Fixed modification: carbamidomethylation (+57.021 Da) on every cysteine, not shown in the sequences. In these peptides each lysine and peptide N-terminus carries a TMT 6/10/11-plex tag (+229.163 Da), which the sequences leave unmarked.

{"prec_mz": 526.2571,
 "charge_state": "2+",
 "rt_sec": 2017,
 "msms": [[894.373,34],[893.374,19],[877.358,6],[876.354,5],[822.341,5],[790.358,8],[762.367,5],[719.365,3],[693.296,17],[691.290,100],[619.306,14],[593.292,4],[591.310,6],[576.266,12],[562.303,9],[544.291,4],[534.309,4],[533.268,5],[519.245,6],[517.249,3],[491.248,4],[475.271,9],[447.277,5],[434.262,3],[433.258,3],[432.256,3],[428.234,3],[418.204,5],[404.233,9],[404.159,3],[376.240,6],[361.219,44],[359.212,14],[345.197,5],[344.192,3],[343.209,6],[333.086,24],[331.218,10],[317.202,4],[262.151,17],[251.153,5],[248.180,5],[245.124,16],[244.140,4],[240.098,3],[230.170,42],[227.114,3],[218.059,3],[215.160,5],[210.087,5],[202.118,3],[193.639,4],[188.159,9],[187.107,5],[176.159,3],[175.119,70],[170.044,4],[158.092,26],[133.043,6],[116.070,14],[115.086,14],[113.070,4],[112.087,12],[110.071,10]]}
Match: ECGDVSR
Probability correct: 0.99
Molecular formula: C38[13C]4H71N12[15N]O16S
Precursor mass error: +2.8 ppm
Neutral mass: 1050.500 Da
What each peak is: 175.119 -> y(1) | 262.151 -> y(2) | 361.219 -> y(3) | 533.268 -> y(5) | 693.296 -> y(6) | 359.212 -> b(1) | 519.245 -> b(2) | 576.266 -> b(3) | 691.290 -> b(4) | 790.358 -> b(5) | 158.092 -> y(1)-17 | 244.140 -> y(2)-18 | 245.124 -> y(2)-17 | 343.209 -> y(3)-18 | 344.192 -> y(3)-17 | 331.218 -> a(1) | 491.248 -> a(2) | 762.367 -> a(5) | 517.249 -> precursor-18^2+ | 187.107 -> VS internal | 218.059 -> CG internal | 333.086 -> CGD internal | 112.087 -> imm. R-17 | 133.043 -> imm. C(cam) | 230.170 -> tag ion

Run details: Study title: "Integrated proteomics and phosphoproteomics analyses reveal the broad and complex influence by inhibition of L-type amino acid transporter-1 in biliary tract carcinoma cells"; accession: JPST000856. The sample analysed here came from Homo sapiens. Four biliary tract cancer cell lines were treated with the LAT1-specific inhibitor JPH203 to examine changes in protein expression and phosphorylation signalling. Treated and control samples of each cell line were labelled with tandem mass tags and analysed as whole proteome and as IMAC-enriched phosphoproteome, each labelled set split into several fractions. Conditions of this sample: strain: KKU-213; material: biliary tract cancer cells; extract: whole proteome. Protein cleavage by trypsin. Acquisition instrument: Q Exactive.